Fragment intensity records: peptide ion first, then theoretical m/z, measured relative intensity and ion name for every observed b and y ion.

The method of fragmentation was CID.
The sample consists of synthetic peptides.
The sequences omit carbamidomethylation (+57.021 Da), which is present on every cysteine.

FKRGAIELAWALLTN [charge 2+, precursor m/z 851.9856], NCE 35
[347.19, 2.0] y3
[432.27, 1.0] b3
[460.28, 2.0] y4
[493.79, 1.0] b9²⁺
[531.31, 7.0] y5
[560.33, 3.0] b5
[586.83, 2.0] b10²⁺
[622.35, 19.0] b11²⁺
[673.41, 16.0] b6
[678.89, 51.0] b12²⁺
[717.39, 13.0] y6
[735.43, 88.0] b13²⁺
[778.45, 12.0] y14²⁺
[785.96, 100.0] b14²⁺
[788.43, 5.0] y7
[802.46, 14.0] b7
[915.54, 13.0] b8
[986.58, 18.0] b9
[1030.56, 2.0] y9
[1172.66, 21.0] b10
[1214.68, 1.0] y11
[1243.69, 22.0] b11
[1356.78, 17.0] b12
[1427.80, 3.0] y13
[1469.86, 4.0] b13

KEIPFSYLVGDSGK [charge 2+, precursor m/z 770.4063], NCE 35
[258.14, 5.0] b2
[291.17, 9.0] y3
[371.23, 24.0] b3
[406.19, 1.0] y4
[463.21, 11.0] y5
[468.28, 2.0] b4
[562.28, 8.0] y6
[585.30, 5.0] y11²⁺
[615.35, 9.0] b5
[625.33, 1.0] b11²⁺
[641.84, 14.0] y12²⁺
[675.37, 8.0] y7
[697.35, 2.0] b13²⁺
[702.38, 3.0] b6
[706.36, 3.0] y13²⁺
[838.43, 7.0] y8
[865.45, 4.0] b7
[925.46, 9.0] y9
[978.53, 6.0] b8
[1072.53, 6.0] y10
[1077.60, 10.0] b9
[1134.62, 2.0] b10
[1169.58, 100.0] y11
[1249.65, 12.0] b11
[1282.67, 12.0] y12
[1336.68, 1.0] b12
[1393.70, 3.0] b13
[1411.71, 12.0] y13

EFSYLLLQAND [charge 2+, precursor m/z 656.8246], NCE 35
[248.09, 4.0] y2
[277.12, 1.0] b2
[319.12, 9.0] y3
[364.15, 3.0] b3
[447.18, 54.0] y4
[527.21, 8.0] b4
[560.27, 100.0] y5
[640.30, 30.0] b5
[673.35, 24.0] y6
[753.38, 97.0] b6
[786.44, 8.0] y7
[866.47, 71.0] b7
[949.50, 3.0] y8
[994.52, 22.0] b8
[1036.53, 2.0] y9
[1065.56, 10.0] b9
[1179.60, 1.0] b10
[1183.60, 1.0] y10

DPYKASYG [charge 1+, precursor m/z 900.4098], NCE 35
[326.13, 1.0] y3
[376.15, 8.0] b3
[504.25, 11.0] b4
[525.27, 12.0] y5
[575.28, 18.0] b5
[662.31, 18.0] b6
[688.33, 12.0] y6
[785.38, 100.0] y7
[825.38, 50.0] b7

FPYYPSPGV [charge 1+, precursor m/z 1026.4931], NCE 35
[359.19, 6.0] y4
[408.19, 15.0] b3
[456.25, 100.0] y5
[571.26, 58.0] b4
[619.31, 63.0] y6
[668.31, 9.0] b5
[755.34, 79.0] b6
[782.37, 7.0] y7
[852.39, 5.0] b7
[879.42, 17.0] y8
[909.41, 12.0] b8

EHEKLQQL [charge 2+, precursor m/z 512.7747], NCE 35
[260.16, 66.7] y2
[267.11, 33.3] b2
[396.15, 16.7] b3
[447.23, 83.3] b7²⁺
[448.25, 83.3] y7²⁺
[501.30, 33.3] y4
[629.40, 50.0] y5
[758.44, 100.0] y6
[765.39, 50.0] b6

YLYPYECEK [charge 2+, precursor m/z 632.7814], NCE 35
[277.15, 31.0] b2
[413.18, 2.0] y6²⁺
[436.19, 2.0] y3
[440.22, 26.0] b3
[494.71, 50.0] y7²⁺
[565.23, 1.0] y4
[728.29, 2.0] y5
[825.34, 100.0] y6
[988.41, 57.0] y7
[989.41, 26.0] b7
[1118.45, 1.0] b8

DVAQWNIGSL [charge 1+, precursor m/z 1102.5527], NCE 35
[414.20, 3.0] b4
[503.28, 4.0] y5
[600.28, 12.0] b5
[689.36, 11.0] y6
[714.32, 13.0] b6
[817.42, 9.0] y7
[827.40, 100.0] b7
[884.43, 15.0] b8
[888.46, 8.0] y8
[971.46, 26.0] b9

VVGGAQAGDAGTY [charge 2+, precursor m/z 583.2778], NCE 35
[182.08, 30.8] y1
[199.14, 11.5] b2
[256.17, 3.8] b3
[283.13, 10.3] y2
[313.19, 5.1] b4
[340.15, 14.1] y3
[384.22, 29.5] b5
[411.19, 12.8] y4
[512.28, 57.7] b6
[526.21, 14.1] y5
[583.32, 3.8] b7
[640.34, 12.8] b8
[654.27, 48.7] y7
[755.37, 30.8] b9
[782.33, 59.0] y8
[826.41, 30.8] b10
[853.37, 10.3] y9
[883.43, 14.1] b11
[910.39, 2.6] y10
[967.41, 23.1] y11
[984.47, 100.0] b12